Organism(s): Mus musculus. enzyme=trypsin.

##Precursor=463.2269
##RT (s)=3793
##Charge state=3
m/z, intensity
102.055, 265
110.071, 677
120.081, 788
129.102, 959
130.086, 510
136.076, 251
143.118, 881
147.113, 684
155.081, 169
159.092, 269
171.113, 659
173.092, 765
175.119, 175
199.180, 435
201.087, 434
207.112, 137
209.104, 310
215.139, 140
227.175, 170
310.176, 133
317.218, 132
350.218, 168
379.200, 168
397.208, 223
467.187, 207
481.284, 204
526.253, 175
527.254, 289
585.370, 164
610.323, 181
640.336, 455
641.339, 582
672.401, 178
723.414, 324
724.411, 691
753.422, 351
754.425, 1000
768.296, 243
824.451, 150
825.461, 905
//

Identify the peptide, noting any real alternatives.
HAEEWDKITMK, probability 99%

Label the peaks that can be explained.
102.055 (E immonium), 110.071 (H immonium), 129.102 (y1-H2O+), 130.086 (y1-NH3+), 147.113 (y1+), 159.092 (W immonium), 209.104 (b2+), 379.200 (y3+), 467.187 (b4+), 768.296 (b6+)

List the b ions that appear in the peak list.
b2, b4 and b6.

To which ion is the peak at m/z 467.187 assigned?
The ion at m/z 467.187 is b4+, corresponding to the first 4 residues (HAEE), charge 1+.

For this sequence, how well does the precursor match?
The calculated m/z equals 463.2273; accordingly, the error equals -0.9 ppm.